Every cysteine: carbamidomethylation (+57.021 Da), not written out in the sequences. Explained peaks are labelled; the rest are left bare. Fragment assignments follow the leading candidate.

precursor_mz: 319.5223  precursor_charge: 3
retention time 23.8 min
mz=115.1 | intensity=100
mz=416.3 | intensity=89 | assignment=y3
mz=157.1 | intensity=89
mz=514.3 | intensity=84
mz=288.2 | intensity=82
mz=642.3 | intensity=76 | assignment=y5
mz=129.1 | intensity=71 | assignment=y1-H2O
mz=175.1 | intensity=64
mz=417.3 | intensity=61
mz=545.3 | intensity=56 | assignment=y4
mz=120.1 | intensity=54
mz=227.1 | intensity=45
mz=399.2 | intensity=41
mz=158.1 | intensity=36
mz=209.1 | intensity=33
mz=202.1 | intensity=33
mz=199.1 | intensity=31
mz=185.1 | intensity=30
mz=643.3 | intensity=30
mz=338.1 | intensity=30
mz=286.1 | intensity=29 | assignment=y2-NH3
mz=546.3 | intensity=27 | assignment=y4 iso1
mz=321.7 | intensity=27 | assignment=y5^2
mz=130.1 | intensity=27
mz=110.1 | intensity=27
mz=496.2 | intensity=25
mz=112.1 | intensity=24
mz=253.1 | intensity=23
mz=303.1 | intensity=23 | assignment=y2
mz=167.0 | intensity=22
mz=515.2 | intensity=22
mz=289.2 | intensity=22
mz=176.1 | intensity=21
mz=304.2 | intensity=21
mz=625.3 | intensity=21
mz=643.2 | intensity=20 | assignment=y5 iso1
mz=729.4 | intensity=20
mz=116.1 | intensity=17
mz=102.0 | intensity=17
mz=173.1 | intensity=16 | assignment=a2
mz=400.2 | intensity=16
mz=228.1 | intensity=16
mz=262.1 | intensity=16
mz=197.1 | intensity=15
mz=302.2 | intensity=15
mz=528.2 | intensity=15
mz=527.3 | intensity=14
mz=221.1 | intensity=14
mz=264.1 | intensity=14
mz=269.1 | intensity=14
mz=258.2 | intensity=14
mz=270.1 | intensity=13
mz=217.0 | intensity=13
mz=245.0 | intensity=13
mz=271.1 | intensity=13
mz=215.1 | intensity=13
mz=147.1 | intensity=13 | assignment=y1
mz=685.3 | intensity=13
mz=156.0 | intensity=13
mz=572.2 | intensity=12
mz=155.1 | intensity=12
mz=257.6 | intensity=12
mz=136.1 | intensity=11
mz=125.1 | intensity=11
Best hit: LSNPELRK
Assignment confidence: very likely
Alternatives: LNSLTVGPR (long shot)
Mods: none
Calculated monoisotopic mass: 955.5451 Da
Share of listed intensity explained: 23%
Neutral mass: 955.545 Da

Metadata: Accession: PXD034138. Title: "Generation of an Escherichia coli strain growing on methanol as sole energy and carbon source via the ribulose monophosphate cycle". Material from Escherichia coli was analysed. Sample details: material: cells. The protein sample was treated with trypsin for digestion. Note that the instrument was Orbitrap Fusion Lumos. MS2 resolution: low (0.5 m/z tolerance).